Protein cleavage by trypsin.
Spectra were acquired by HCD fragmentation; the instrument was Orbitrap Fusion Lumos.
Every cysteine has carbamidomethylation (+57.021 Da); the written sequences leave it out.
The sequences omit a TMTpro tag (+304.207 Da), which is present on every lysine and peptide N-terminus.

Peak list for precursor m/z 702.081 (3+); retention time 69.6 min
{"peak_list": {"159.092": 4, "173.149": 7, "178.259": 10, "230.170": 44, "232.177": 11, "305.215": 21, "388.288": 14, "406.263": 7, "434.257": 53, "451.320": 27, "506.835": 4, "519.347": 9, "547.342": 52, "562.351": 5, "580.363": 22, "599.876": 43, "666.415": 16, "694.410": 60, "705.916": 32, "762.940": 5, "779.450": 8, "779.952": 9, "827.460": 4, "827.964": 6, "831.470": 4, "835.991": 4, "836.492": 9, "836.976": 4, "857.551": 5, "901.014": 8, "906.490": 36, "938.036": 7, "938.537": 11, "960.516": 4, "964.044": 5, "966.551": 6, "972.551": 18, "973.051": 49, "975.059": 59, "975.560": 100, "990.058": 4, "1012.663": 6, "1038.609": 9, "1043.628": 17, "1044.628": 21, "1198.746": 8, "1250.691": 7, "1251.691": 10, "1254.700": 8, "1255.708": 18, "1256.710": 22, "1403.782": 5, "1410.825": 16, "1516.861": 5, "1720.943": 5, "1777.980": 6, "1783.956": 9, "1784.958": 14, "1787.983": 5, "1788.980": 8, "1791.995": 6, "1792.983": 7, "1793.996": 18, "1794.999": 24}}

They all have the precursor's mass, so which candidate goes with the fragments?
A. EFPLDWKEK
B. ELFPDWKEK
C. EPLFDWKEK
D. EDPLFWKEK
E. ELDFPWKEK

The answer is B, ELFPDWKEK. Matching the b and y ions to the spectrum gives 11 for A, 16 for B, 11 for C, 11 for D and 13 for E.

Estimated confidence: 99%
Explained peaks: 694.41 [b3], 434.26 [b1], 547.34 [b2], 599.88 [y4^2], 906.49 [b5], 705.92 [y6^2], 451.32 [y1], 580.36 [y2], 305.22 [tag ion], 1410.83 [y6], 666.42 [a3], 779.95 [y7^2 13C], 519.35 [a2], 779.45 [y7^2], 1198.75 [y4], 406.26 [a1], 1012.66 [y3], 827.96 [b8^2 13C], 762.94 [b7^2], 562.35 [y2-H2O], 835.99 [y8^2], 827.46 [b8^2], 506.84 [y3^2], 159.09 [imm. W], 831.47 [int. PDWK], 960.52 [int. PDWKE]